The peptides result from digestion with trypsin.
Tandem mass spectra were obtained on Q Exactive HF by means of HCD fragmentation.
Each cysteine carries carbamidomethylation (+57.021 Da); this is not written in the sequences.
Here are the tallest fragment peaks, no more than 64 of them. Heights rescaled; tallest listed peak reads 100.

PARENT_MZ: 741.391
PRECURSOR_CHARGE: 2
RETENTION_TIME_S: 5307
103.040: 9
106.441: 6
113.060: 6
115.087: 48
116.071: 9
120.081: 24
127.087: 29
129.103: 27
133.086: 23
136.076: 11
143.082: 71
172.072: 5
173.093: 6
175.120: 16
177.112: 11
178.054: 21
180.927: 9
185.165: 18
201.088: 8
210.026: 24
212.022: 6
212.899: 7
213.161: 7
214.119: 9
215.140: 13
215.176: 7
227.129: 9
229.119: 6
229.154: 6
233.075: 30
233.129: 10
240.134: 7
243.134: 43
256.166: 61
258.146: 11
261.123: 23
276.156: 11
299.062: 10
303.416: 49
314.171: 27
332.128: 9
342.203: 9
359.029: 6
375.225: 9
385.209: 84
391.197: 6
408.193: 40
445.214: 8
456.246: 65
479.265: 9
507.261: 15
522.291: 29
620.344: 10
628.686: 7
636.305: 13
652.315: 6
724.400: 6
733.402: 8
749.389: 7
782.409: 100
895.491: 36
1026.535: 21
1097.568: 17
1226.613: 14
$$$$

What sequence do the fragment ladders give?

The precursor m/z of 741.391 at charge 2+ translates to a neutral mass of 1480.767 Da.

y ions, from the C-terminus, starting at water plus a proton (19.018):
y2 276.156: +257.138 = tentatively E + K, or R + T, order unknown
y3 375.225: +99.069 = V
y4 522.291: +147.066 = F
y6 782.409: +260.118 = tentatively L/I + M(+15.99), or P + Y, order unknown
y7 895.491: +113.082 = L/I
y8 1026.535: +131.044 = M
y9 1097.568: +71.033 = A
y10 1226.613: +129.045 = E
Remaining mass between the last y ion and MH+: 255.16 = tentatively R + V, order unknown

b ions, from the N-terminus, starting at a proton (1.007):
b ion 143.082: +142.075 = possibly A + A
b ion 256.166: +113.084 = L/I
b ion 385.209: +129.043 = E
b ion 456.246: +71.037 = A

Putting the steps together: (142.075 Da)LEAML(260.118 Da)FV(257.138 Da). This is not a full sequence. Read L as L or I.

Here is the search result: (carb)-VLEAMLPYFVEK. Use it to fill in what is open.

(carb)-V weighs 142.074, for the gap of 142.075.
PY weighs 260.116, for the gap of 260.118.
EK weighs 257.138, for the gap of 257.138.
Whole peptide: calculated 1480.764 Da, measured 1480.767.

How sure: very likely
What each peak is: {"y2 +EK": 276.156, "y3 +V": 375.225, "y4 +F": 522.291, "y6 +PY": 782.409, "y7 +L": 895.491, "y8 +M": 1026.535, "y9 +A": 1097.568, "y10 +E": 1226.613, "b1 +(carb)-V": 143.082, "b2 +L": 256.166, "b3 +E": 385.209, "b4 +A": 456.246, "y1-H2O": 129.103, "y2-H2O": 258.146, "a1": 115.087, "internal EA-CO": 173.093, "internal EA": 201.088, "internal LE-CO": 215.140, "internal VE": 229.119, "internal PY-CO": 233.129, "internal LE": 243.134, "internal PY": 261.123, "internal LEA": 314.171, "internal EAM": 332.128, "internal PYF": 408.193, "internal LEAM": 445.214, "internal PYFV": 507.261, "internal PYFVE": 636.305, "immonium F": 120.081, "immonium Y": 136.076}